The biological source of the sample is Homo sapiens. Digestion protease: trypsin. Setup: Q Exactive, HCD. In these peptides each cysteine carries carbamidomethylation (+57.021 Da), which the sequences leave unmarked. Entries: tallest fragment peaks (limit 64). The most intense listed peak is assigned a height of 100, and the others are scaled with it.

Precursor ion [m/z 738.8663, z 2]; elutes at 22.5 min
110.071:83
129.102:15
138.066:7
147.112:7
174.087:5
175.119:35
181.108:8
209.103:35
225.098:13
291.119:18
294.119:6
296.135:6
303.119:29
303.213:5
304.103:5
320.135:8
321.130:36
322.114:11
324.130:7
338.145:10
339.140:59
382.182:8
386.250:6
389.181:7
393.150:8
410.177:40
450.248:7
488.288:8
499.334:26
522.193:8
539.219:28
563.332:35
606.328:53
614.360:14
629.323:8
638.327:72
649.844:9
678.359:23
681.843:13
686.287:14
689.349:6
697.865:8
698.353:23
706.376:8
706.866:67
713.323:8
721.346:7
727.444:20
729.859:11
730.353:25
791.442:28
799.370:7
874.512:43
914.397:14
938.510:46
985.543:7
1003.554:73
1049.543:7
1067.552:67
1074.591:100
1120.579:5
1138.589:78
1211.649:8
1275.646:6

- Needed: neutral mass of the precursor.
  The calculation (m/z − 1.00728) × 2 returns 1475.718 Da.

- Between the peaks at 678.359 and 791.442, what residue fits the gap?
  Here the gap is 113.083, a match for leucine or isoleucine (L/I) with its residue mass of 113.084.

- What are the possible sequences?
  NSHAEFLDIM[Oxidation]KR (99%)

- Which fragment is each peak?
  110.071 immonium H, 174.087 a2, 175.119 y1, 181.108 int HA-CO, 209.103 int HA, 225.098 int SH, 296.135 int SHA, 303.213 y2, 320.135 int HAE-H2O, 321.130 b3-H2O, 322.114 b3-NH3, 338.145 int HAE, 339.140 b3, 382.182 a4, 386.250 y3-CH4SO, 393.150 b4-NH3, 410.177 b4, 450.248 y3, 499.334 y4-CH4SO, 522.193 b5-NH3, 539.219 b5, 563.332 y4, 606.328 y10-CH4SO^2+, 614.360 y5-CH4SO, 629.323 y10-H2O^2+, 638.327 y10^2+, 649.844 y11-CH4SO^2+, 678.359 y5, 681.843 y11^2+, 686.287 b6, 706.866 parent-CH4SO^2+, 727.444 y6-CH4SO, 729.859 parent-H2O^2+, 730.353 parent-NH3^2+, 791.442 y6, 799.370 b7, 874.512 y7-CH4SO, 914.397 b8, 938.510 y7, 1003.554 y8-CH4SO, 1049.543 y8-H2O, 1067.552 y8, 1074.591 y9-CH4SO, 1120.579 y9-H2O, 1138.589 y9, 1211.649 y10-CH4SO, 1275.646 y10

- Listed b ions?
  b3, b4, b5, b6, b7 and b8.

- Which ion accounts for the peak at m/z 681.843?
  At m/z 681.843: y11^2+, corresponding to the last 11 residues (SHAEFLDIMKR), charge 2+.

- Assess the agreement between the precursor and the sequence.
  Computed m/z 738.8668, giving -0.7 ppm error.

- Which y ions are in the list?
  y1, y2, y3, y4, y5, y6, y7, y8, y9, y10 and y11.